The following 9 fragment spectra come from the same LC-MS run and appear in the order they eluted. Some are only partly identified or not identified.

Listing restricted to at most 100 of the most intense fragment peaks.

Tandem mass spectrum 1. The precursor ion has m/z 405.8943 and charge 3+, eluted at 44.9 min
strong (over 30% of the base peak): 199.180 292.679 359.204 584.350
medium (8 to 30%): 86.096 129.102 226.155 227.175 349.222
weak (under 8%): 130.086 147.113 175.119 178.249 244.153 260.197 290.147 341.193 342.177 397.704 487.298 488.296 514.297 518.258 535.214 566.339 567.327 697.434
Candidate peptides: not identified
Precursor neutral mass: 1214.661 Da

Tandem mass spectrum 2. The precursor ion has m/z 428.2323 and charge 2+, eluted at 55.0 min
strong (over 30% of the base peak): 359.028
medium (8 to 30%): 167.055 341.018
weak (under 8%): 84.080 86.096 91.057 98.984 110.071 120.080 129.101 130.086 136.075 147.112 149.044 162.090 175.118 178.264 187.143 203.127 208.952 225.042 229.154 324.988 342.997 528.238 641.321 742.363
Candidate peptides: not identified
Precursor neutral mass: 854.450 Da

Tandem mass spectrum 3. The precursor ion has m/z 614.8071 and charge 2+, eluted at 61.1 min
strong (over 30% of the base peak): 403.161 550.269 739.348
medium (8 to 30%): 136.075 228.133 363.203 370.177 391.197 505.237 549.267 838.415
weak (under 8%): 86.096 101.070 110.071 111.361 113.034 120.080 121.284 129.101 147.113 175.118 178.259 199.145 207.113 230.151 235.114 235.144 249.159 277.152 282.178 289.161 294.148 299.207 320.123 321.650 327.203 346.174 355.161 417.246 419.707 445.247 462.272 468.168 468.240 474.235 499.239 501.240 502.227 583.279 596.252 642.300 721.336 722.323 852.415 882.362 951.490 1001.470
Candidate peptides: not identified
Precursor neutral mass: 1227.600 Da

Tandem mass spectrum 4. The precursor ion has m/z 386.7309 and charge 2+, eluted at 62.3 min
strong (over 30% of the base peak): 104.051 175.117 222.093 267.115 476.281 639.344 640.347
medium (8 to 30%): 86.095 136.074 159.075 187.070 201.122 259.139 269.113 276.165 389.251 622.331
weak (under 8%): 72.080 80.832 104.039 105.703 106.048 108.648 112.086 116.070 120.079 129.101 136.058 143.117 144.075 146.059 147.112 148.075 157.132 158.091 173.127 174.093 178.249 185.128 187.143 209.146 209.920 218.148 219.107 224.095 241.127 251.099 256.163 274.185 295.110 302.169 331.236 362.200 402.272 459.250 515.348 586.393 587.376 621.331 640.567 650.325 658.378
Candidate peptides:
1. DAAIALAK (80%)
Precursor neutral mass: 771.447 Da
Identified fragments: 159.075 -> a2; 86.095 -> immonium L/I; 187.070 -> b2; 201.122 -> y2-NH3; 586.393 -> y6; 402.272 -> y4; 218.148 -> y2; 147.112 -> y1; 331.236 -> y3; 129.101 -> y1-H2O; 515.348 -> y5

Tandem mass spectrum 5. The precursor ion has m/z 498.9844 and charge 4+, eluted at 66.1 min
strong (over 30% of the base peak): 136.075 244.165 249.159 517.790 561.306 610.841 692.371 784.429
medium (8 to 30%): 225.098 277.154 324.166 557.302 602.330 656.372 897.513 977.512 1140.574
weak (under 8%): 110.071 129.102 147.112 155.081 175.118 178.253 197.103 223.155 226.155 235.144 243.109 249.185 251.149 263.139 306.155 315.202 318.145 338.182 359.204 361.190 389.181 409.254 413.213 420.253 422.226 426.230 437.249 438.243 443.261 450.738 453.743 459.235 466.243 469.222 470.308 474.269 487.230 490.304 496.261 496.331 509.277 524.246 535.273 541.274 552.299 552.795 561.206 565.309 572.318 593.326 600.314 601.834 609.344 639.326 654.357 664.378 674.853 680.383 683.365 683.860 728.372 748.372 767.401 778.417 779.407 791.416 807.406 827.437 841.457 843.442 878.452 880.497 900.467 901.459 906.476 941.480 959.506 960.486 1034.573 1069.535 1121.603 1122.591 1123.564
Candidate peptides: unidentified
Precursor neutral mass: 1991.908 Da

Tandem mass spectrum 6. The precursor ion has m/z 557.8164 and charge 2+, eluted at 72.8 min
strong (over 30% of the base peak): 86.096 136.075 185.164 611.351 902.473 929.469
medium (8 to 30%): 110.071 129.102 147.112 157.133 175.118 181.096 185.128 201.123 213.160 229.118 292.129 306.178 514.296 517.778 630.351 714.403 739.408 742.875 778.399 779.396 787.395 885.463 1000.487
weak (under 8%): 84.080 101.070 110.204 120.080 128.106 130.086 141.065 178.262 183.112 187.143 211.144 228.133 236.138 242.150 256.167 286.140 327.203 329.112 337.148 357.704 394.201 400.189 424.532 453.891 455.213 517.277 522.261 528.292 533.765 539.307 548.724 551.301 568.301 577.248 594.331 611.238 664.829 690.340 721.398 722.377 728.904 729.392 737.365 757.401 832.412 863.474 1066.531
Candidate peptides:
1. LVYQPPIER (90%)
Molecular formula: C52H83N13O14
Matched intensity: 43%
Precursor neutral mass: 1113.618 Da
Identified fragments: 611.351 -> y5; 86.096 -> immonium L/I; 185.164 -> a2; 902.473 -> y7; 136.075 -> immonium Y; 292.129 -> int(YQ); 213.160 -> b2; 175.118 -> y1; 739.408 -> y6; 306.178 -> y5++; 514.296 -> y4; 722.377 -> y6-NH3; 721.398 -> y6-H2O; 101.070 -> immonium Q; 594.331 -> y5-NH3; 211.144 -> int(PI)

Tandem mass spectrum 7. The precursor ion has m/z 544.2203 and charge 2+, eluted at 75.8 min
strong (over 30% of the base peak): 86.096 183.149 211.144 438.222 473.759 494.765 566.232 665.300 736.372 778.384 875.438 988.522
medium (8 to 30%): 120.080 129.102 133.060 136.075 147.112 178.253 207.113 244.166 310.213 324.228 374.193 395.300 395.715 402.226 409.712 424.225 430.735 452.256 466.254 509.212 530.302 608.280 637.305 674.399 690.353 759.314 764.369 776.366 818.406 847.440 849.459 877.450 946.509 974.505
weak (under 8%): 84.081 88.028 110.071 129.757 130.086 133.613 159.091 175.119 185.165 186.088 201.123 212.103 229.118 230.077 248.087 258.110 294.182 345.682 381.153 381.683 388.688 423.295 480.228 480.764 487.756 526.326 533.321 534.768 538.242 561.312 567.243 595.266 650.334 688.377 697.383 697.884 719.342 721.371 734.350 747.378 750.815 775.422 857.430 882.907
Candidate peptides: none found
Precursor neutral mass: 1086.426 Da

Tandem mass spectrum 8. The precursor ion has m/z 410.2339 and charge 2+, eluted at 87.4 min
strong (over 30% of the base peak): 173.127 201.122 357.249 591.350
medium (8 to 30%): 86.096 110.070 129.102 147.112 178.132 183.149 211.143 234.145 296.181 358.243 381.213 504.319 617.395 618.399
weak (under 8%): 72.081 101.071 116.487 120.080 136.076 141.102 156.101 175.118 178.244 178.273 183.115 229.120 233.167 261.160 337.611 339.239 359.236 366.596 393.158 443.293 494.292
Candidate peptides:
1. DIPLFSK (85%)
Molecular formula: C39H62N8O11
Matched intensity: 39%
Precursor neutral mass: 818.453 Da
Identified fragments: 201.122 -> a2; 591.350 -> y5; 147.112 -> y1; 381.213 -> y3; 86.096 -> immonium L/I; 296.181 -> y5++; 129.102 -> y1-H2O; 234.145 -> y2; 120.080 -> immonium F; 229.120 -> b2; 494.292 -> y4

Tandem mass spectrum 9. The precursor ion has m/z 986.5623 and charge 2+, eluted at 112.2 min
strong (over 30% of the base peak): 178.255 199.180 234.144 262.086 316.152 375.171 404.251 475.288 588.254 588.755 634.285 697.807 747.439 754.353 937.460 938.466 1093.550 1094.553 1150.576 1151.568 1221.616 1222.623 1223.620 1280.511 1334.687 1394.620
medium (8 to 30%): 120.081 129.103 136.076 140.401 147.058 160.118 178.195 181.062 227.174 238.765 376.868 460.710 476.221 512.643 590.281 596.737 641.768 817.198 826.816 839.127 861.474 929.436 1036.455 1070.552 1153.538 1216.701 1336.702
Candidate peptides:
1. LITEWLELINPQYLVK (70%)
Precursor neutral mass: 1971.110 Da
Identified fragments: 199.180 -> a2; 747.439 -> y6; 1216.701 -> y10; 861.474 -> y7; 227.174 -> b2; 136.076 -> immonium Y; 129.103 -> y1-H2O

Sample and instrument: Experimental condition: organism: Saccharomyces cerevisiae. Digestion enzyme: trypsin. The method of fragmentation was HCD.